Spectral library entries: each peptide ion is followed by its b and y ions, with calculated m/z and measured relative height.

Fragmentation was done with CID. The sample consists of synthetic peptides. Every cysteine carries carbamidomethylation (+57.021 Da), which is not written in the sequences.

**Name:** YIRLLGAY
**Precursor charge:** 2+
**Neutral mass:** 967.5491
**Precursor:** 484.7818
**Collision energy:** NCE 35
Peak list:
[805.493, 3] [y7]
[787.482, 100] [b7]
[716.445, 16] [b6]
[692.409, 51] [y6]
[659.424, 53] [b5]
[546.340, 8] [b4]
[536.308, 6] [y5]
[433.256, 10] [b3]
[423.224, 5] [y4]
[403.250, 3] [y7^2]
[394.245, 10] [b7^2]
[310.140, 16] [y3]
[277.155, 11] [b2]
[253.118, 9] [y2]
[182.081, 60] [y1]

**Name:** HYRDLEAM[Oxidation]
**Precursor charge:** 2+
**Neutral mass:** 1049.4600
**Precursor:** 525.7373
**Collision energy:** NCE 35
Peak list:
[913.408, 33] [y7]
[885.421, 45] [b7]
[814.384, 39] [b6]
[750.345, 30] [y6]
[685.342, 15] [b5]
[572.258, 21] [b4]
[479.217, 9] [y4]
[457.231, 6] [b3]
[443.214, 100] [b7^2]
[407.696, 33] [b6^2]
[343.174, 3] [b5^2]
[301.130, 18] [b2]
[286.632, 3] [b4^2]
[237.090, 21] [y2]
[166.053, 21] [y1]

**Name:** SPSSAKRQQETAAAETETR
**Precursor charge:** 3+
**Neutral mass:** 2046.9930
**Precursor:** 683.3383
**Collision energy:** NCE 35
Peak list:
[1334.618, 1] [y12]
[1271.634, 2] [b12]
[1206.560, 2] [y11]
[1200.597, 1] [b11]
[1099.549, 5] [b10]
[1078.501, 11] [y10]
[980.988, 2] [y18^2]
[970.506, 2] [b9]
[949.458, 37] [y9]
[937.448, 9] [b18^2]
[932.461, 100] [y17^2]
[888.945, 98] [y16^2]
[886.924, 83] [b17^2]
[848.411, 46] [y8]
[845.429, 36] [y15^2]
[842.448, 9] [b8]
[822.403, 9] [b16^2]
[809.911, 55] [y14^2]
[777.374, 71] [y7]
[771.879, 38] [b15^2]
[745.863, 40] [y13^2]
[714.389, 7] [b7]
[707.358, 34] [b14^2]
[706.337, 63] [y6]
[671.839, 53] [b13^2]
[667.813, 10] [y12^2]
[636.321, 38] [b12^2]
[635.299, 36] [y5]
[603.784, 3] [y11^2]
[600.802, 17] [b11^2]
[558.288, 6] [b6]
[550.278, 20] [b10^2]
[539.754, 3] [y10^2]
[506.257, 38] [y4]
[485.757, 9] [b9^2]
[475.233, 2] [y9^2]
[430.193, 7] [b5]
[421.728, 3] [b8^2]
[405.209, 3] [y3]
[359.156, 3] [b4]
[276.167, 46] [y2]
[272.124, 5] [b3]
[253.632, 12] [y4^2]

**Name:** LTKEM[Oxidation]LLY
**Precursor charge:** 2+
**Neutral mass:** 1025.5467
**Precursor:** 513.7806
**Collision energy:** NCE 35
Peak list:
[913.470, 8] [y7]
[845.480, 100] [b7]
[812.422, 34] [y6]
[732.396, 42] [b6]
[684.327, 3] [y5]
[619.312, 10] [b5]
[555.285, 2] [y4]
[472.277, 2] [b4]
[457.239, 8] [y7^2]
[423.244, 75] [b7^2]
[408.249, 5] [y3]
[406.715, 2] [y6^2]
[366.702, 14] [b6^2]
[343.234, 3] [b3]
[310.160, 2] [b5^2]
[295.165, 15] [y2]
[215.139, 10] [b2]
[182.081, 40] [y1]

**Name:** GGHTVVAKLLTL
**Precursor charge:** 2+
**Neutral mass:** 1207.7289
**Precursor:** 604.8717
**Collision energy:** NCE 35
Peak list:
[1094.693, 2] [y10]
[1077.641, 3] [b11]
[976.594, 47] [b10]
[957.634, 21] [y9]
[863.510, 15] [b9]
[856.587, 28] [y8]
[757.518, 69] [y7]
[750.426, 11] [b8]
[658.450, 28] [y6]
[622.331, 25] [b7]
[587.413, 79] [y5]
[576.361, 17] [y11^2]
[551.294, 33] [b6]
[547.850, 47] [y10^2]
[539.324, 100] [b11^2]
[488.801, 26] [b10^2]
[459.318, 6] [y4]
[452.225, 42] [b5]
[432.259, 10] [b9^2]
[428.797, 1] [y8^2]
[375.716, 3] [b8^2]
[353.157, 16] [b4]
[346.234, 3] [y3]
[329.729, 1] [y6^2]
[276.150, 1] [b6^2]
[252.109, 8] [b3]
[233.150, 18] [y2]

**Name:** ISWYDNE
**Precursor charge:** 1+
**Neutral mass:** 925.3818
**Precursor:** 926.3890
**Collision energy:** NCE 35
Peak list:
[813.305, 15] [y6]
[779.336, 75] [b6]
[726.273, 100] [y5]
[665.293, 62] [b5]
[550.266, 16] [b4]
[540.194, 39] [y4]
[387.203, 9] [b3]
[377.130, 2] [y3]

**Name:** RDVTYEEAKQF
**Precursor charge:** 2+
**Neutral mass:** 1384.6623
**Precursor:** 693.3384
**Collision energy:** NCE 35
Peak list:
[1114.542, 2] [y9]
[1092.532, 100] [b9]
[1015.473, 2] [y8]
[964.437, 54] [b8]
[914.425, 2] [y7]
[893.400, 41] [b7]
[764.357, 18] [b6]
[751.362, 2] [y6]
[635.315, 9] [b5]
[622.320, 5] [y5]
[610.799, 62] [b10^2]
[546.770, 4] [b9^2]
[508.240, 1] [y8^2]
[493.277, 10] [y4]
[472.251, 3] [b4]
[457.716, 1] [y7^2]
[447.204, 1] [b7^2]
[422.240, 7] [y3]
[371.204, 2] [b3]
[311.663, 1] [y5^2]
[294.145, 9] [y2]
[272.135, 3] [b2]

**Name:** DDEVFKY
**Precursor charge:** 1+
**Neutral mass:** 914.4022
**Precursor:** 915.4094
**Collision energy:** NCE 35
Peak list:
[800.383, 76] [y6]
[734.336, 18] [b6]
[685.356, 100] [y5]
[606.241, 94] [b5]
[556.313, 20] [y4]
[459.172, 96] [b4]
[457.245, 67] [y3]
[360.104, 68] [b3]
[310.176, 33] [y2]

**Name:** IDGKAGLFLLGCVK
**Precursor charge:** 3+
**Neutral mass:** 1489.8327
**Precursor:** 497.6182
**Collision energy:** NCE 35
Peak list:
[915.530, 21] [b9]
[802.446, 19] [b8]
[689.401, 55] [y6]
[672.871, 3] [b13^2]
[655.377, 8] [b7]
[631.868, 43] [y12^2]
[623.337, 7] [b12^2]
[603.357, 2] [y11^2]
[576.317, 48] [y5]
[543.321, 3] [b11^2]
[542.293, 5] [b6]
[539.310, 3] [y10^2]
[514.811, 34] [b10^2]
[485.272, 7] [b5]
[475.281, 6] [y8^2]
[463.233, 100] [y4]
[458.269, 36] [b9^2]
[418.739, 5] [y7^2]
[414.235, 7] [b4]
[406.212, 3] [y3]
[401.727, 10] [b8^2]
[345.204, 10] [y6^2]
[288.662, 15] [y5^2]
[286.140, 1] [b3]
[243.140, 3] [b5^2]
[229.118, 7] [b2]

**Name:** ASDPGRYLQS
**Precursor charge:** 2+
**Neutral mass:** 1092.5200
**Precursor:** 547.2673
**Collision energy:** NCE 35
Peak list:
[988.485, 1] [b9]
[935.458, 3] [y8]
[860.426, 16] [b8]
[820.431, 14] [y7]
[747.342, 2] [b7]
[584.279, 4] [b6]
[511.749, 2] [y9^2]
[510.256, 3] [y4]
[494.746, 100] [b9^2]
[468.233, 16] [y8^2]
[430.717, 5] [b8^2]
[410.719, 53] [y7^2]
[274.103, 4] [b3]
[234.108, 6] [y2]

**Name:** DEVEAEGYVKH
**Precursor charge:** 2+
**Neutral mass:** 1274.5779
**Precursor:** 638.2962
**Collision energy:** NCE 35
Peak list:
[1120.516, 7] [b10]
[1031.516, 24] [y9]
[992.421, 42] [b9]
[932.447, 92] [y8]
[893.352, 28] [b8]
[803.405, 100] [y7]
[732.367, 50] [y6]
[730.289, 8] [b7]
[673.268, 11] [b6]
[603.325, 74] [y5]
[580.783, 34] [y10^2]
[560.761, 2] [b10^2]
[546.303, 11] [y4]
[544.225, 12] [b5]
[516.261, 79] [y9^2]
[473.188, 18] [b4]
[466.727, 11] [y8^2]
[402.206, 7] [y7^2]
[383.240, 10] [y3]
[344.145, 27] [b3]
[302.166, 1] [y5^2]
[284.172, 13] [y2]
[245.077, 63] [b2]

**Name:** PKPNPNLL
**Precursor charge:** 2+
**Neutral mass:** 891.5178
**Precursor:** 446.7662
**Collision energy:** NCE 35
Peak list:
[795.472, 5] [y7]
[761.430, 20] [b7]
[667.377, 77] [y6]
[648.346, 15] [b6]
[570.325, 2] [y5]
[534.303, 2] [b5]
[456.282, 19] [y4]
[437.251, 36] [b4]
[381.219, 100] [b7^2]
[359.229, 23] [y3]
[324.677, 9] [b6^2]
[323.208, 1] [b3]
[245.186, 10] [y2]
[226.155, 41] [b2]
[132.102, 3] [y1]